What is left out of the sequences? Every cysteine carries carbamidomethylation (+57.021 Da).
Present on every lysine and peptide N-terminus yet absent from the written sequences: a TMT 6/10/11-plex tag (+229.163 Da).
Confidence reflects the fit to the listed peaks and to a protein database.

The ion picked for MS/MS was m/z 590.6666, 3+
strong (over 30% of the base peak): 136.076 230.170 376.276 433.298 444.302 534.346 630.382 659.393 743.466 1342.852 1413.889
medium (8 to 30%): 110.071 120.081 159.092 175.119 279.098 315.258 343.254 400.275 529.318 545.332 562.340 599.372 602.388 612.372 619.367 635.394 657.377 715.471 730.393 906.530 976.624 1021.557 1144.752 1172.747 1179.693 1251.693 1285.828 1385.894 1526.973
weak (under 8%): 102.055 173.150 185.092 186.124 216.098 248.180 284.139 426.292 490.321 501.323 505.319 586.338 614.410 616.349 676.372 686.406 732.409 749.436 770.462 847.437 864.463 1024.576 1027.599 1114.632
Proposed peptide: ITWLYDNTTGK
Confidence: 99%
Formula: C76[13C]8H130N16[15N]2O23
Calculated mass: 1768.9765 Da
Mass error: +0.8 ppm
Matched intensity: 60%
Cleavages seen: 10 of 10
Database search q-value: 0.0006
Protein: Protein-glutamine gamma-glutamyltransferase E (TGM3, Q08188)
Residues: 398-408
Observed mass: 1768.978 Da
Order not fixed by the main ion series: none
Annotation:
* 376.276 = y1
* 433.298 = y2
* 534.346 = y3
* 635.394 = y4
* 749.436 = y5
* 864.463 = y6
* 343.254 = b1
* 444.302 = b2
* 630.382 = b3
* 743.466 = b4
* 906.530 = b5
* 1021.557 = b6
* 732.409 = y5-NH3
* 847.437 = y6-NH3
* 426.292 = b2-H2O
* 612.372 = b3-H2O
* 315.258 = a1
* 602.388 = a3
* 715.471 = a4
* 216.098 = internal NT
* 279.098 = internal YD
* 136.076 = Y immonium
* 159.092 = W immonium
* 230.170 = tag ion

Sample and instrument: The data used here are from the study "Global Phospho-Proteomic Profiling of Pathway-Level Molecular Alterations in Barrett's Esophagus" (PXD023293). The sample is from Homo sapiens. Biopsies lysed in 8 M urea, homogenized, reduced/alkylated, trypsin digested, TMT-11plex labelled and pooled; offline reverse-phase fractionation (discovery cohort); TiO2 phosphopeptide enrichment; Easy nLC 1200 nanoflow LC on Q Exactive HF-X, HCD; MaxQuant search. Sample conditions: material: esophageal biopsy; multiplexed: Barrett's esophagus, paired adjacent normal and non-Barrett's control biopsies. Protein cleavage by trypsin. The mass spectrometer used for acquisition was Q Exactive HF-X. Note that fragments of known charge are reported as if singly charged.